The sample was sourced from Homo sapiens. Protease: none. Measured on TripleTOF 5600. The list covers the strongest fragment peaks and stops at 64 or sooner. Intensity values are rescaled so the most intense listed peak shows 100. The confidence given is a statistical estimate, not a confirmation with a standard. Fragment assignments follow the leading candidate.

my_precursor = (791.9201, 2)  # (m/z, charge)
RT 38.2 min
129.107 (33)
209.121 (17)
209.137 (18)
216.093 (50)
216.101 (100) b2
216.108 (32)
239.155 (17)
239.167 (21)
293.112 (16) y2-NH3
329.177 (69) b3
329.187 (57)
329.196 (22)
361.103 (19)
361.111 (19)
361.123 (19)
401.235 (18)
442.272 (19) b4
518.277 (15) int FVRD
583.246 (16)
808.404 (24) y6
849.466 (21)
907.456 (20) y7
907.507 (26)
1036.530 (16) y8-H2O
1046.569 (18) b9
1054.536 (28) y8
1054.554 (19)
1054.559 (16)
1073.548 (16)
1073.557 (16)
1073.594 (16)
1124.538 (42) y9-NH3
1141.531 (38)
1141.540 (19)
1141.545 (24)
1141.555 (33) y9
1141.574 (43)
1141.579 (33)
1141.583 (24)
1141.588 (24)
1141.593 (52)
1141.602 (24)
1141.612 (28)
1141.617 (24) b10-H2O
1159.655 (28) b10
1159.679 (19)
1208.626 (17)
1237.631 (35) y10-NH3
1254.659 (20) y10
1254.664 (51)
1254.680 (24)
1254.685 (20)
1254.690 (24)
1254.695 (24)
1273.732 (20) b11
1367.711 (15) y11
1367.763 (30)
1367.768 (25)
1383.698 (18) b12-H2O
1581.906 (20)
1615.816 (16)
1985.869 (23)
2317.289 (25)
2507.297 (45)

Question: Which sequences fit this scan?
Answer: SQLLSFVRDLNQY
Reliability: 0.99

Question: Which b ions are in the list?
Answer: b2, b3, b4, b9, b10 and b11.

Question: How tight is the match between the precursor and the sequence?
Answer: The mass error is +6.7 ppm, as the calculated m/z is 791.9148.